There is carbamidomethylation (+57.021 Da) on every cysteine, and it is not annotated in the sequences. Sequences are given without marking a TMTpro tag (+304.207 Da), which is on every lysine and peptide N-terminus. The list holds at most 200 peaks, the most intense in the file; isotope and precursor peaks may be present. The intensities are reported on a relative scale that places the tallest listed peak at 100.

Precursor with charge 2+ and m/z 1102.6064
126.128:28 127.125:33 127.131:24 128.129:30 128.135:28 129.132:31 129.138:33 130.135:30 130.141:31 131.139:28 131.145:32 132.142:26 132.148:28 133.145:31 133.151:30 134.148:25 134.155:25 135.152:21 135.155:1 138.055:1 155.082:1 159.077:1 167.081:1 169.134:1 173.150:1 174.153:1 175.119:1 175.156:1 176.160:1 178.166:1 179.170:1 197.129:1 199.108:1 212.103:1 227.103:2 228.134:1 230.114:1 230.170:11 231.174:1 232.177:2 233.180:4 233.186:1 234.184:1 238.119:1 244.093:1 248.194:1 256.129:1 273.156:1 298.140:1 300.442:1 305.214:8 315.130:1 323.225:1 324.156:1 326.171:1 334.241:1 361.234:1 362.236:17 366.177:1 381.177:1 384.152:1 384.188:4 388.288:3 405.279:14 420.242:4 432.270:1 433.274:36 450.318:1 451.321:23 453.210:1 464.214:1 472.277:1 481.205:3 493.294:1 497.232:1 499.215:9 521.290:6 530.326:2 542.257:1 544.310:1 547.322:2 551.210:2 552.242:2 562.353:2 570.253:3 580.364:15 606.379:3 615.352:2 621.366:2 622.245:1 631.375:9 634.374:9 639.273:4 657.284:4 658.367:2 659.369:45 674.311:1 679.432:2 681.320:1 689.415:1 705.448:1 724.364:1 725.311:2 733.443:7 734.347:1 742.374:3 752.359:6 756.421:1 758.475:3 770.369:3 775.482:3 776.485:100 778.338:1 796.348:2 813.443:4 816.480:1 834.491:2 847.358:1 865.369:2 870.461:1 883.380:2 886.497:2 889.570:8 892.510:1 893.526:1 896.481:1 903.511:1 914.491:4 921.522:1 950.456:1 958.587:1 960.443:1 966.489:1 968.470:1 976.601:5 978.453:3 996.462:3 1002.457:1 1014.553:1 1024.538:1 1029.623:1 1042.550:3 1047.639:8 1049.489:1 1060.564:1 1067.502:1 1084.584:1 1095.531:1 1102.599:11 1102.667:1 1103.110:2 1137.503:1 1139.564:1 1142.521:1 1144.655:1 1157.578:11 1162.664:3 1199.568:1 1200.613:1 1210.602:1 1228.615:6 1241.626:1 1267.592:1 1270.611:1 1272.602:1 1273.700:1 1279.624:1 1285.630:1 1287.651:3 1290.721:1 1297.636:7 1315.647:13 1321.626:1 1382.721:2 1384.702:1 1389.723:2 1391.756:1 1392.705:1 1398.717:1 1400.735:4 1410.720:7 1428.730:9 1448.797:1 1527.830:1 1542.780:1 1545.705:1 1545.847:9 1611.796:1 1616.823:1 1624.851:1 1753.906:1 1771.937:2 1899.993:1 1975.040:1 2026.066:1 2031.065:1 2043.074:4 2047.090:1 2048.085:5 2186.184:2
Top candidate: GAPEPGTQDASIPVEK, probability 0.99
Elemental formula: C84[13C]14H160N20[15N]4O32
Monoisotopic mass: 2203.1982 Da
Share of listed intensity explained: 84%
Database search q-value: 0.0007
Source protein: NAD-dependent protein deacylase sirtuin-5, mitochondrial (SIRT5, Q9NXA8)
Protein positions: 188-203
Taxon: Homo sapiens
Measured neutral mass: 2203.198 Da
Assigned peaks: 126.128 (reporter), 127.125 (reporter), 127.131 (reporter), 128.129 (reporter), 128.135 (reporter), 129.132 (reporter), 129.138 (reporter), 130.135 (reporter), 130.141 (reporter), 131.139 (reporter), 131.145 (reporter), 132.142 (reporter), 132.148 (reporter), 133.145 (reporter), 133.151 (reporter), 134.148 (reporter), 134.155 (reporter), 135.152 (reporter), 135.155 (reporter), 155.082 (int. PG), 159.077 (int. GT), 169.134 (int. PV-CO), 197.129 (int. PV), 199.108 (int. PE-CO), 212.103 (int. TQ-H2O), 227.103 (int. PE), 230.114 (int. TQ), 238.119 (int. PGT-H2O), 244.093 (int. QD), 256.129 (int. PGT), 298.140 (int. APE), 305.214 (cleaved tag), 315.130 (int. QDA), 324.156 (int. PEP), 326.171 (int. PVE), 334.241 (a1), 362.236 (b1), 381.177 (int. PEPG), 384.188 (int. PGTQ), 405.279 (a2), 433.274 (b2), 451.321 (y1), 499.215 (int. PGTQD), 530.326 (b3), 562.353 (y2-H2O), 570.253 (int. PGTQDA), 580.364 (y2), 631.375 (a4), 659.369 (b4), 679.432 (y3), 756.421 (b5), 758.475 (y4-H2O), 776.485 (y4), 813.443 (b6), 886.497 (a7), 889.570 (y5), 896.481 (b7-H2O), 914.491 (b7), 958.587 (y6-H2O), 976.601 (y6), 1014.553 (a8), 1024.538 (b8-H2O), 1029.623 (y7-H2O), 1042.550 (b8), 1047.639 (y7), 1139.564 (b9-H2O), 1144.655 (y8-H2O), 1157.578 (b9), 1162.664 (y8), 1200.613 (a10), 1210.602 (b10-H2O), 1228.615 (b10), 1273.700 (y9-NH3), 1287.651 (a11), 1290.721 (y9), 1297.636 (b11-H2O), 1315.647 (b11), 1400.735 (a12), 1410.720 (b12-H2O), 1428.730 (b12), 1448.797 (y11), 1527.830 (y12-H2O), 1545.847 (y12), 1624.851 (b14), 1753.906 (b15), 1771.937 (y14)

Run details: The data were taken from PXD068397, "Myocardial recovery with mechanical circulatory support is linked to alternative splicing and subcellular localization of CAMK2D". organism=Homo sapiens. Protease used: trypsin. Measurements were performed with Q Exactive HF-X as the instrument. Note that fragments of known charge are reported as if singly charged.